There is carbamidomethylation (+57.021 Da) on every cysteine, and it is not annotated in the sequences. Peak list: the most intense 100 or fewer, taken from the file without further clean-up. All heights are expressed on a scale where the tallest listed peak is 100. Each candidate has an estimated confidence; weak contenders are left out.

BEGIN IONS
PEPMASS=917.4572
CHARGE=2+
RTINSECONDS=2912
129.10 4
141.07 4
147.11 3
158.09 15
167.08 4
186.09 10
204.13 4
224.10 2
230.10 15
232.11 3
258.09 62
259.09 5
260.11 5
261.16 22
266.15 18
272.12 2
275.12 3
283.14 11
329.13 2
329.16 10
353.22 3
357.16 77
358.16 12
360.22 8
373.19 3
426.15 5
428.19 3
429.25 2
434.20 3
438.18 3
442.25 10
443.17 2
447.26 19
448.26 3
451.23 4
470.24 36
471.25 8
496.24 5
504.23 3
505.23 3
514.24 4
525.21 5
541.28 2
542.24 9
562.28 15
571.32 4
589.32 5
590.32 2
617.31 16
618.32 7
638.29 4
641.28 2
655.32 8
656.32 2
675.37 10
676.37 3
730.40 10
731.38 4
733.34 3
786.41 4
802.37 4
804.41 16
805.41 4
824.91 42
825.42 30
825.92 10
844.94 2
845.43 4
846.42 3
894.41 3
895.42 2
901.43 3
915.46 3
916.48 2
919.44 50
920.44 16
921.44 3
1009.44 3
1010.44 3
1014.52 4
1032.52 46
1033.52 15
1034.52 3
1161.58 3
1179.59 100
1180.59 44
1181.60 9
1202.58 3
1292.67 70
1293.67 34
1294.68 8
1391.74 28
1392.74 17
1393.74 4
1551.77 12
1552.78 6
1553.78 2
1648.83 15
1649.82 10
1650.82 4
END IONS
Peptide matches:
- NAPCVIFIDELDSVGGK, probability 99%
PTMs: only the fixed ones | Precursor mass error: +1.1 ppm | Species: Homo sapiens
Matched peaks:
y1 +K: 147.11
y2 +G: 204.13
y3 +G: 261.16
y4 +V: 360.22
y5 +S: 447.26
y6 +D: 562.28
y7 +L: 675.37
y8 +E: 804.41
y9 +D: 919.44
y10 +I: 1032.52
y11 +F: 1179.59
y12 +I: 1292.67
y13 +V: 1391.74
y14 +C: 1551.77
y15 +P: 1648.83
y15++: 824.91
b2 +NA: 186.09
b3 +P: 283.14
b4 +C: 443.17
b5 +V: 542.24
b6 +I: 655.32
y1-H2O: 129.10
y5-H2O: 429.25
y9-H2O: 901.43
y11-H2O: 1161.58
b4-NH3: 426.15
b5-NH3: 525.21
b6-NH3: 638.29
a2: 158.09
a5: 514.24
PC-CO internal: 230.10
CV-CO internal: 232.11
PC internal: 258.09
CV internal: 260.11
APC internal: 329.13
PCV internal: 357.16
IDE internal: 358.16
CVI internal: 373.19
APCV internal: 428.19
PCVI internal: 470.24
FIDE internal: 505.23
PCVIF internal: 617.31
PCVIFI internal: 730.40
PC internal iso1: 259.09
y5 iso1: 448.26
PCVI internal iso1: 471.25
PCVIF internal iso1: 618.32
b6 iso1: 656.32
y7 iso1: 676.37
y8 iso1: 805.41
y15++ iso1: 825.42
y15++ iso2: 825.92
y9 iso1: 920.44
y9 iso2: 921.44
y10 iso1: 1033.52
y10 iso2: 1034.52
y11 iso1: 1180.59
y11 iso2: 1181.60
y12 iso1: 1293.67
y12 iso2: 1294.68
y13 iso1: 1392.74
y13 iso2: 1393.74
y14 iso1: 1552.78
y14 iso2: 1553.78
y15 iso1: 1649.82
y15 iso2: 1650.82

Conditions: The sample material stems from Homo sapiens. Sample details: run type: fraction series; strain: Hep3B; material: cells; health: hepatocellular carcinoma; method: Q Exactive, data-dependent LC-MS/MS; fraction: fraction 5. Note that fragmentation was by HCD.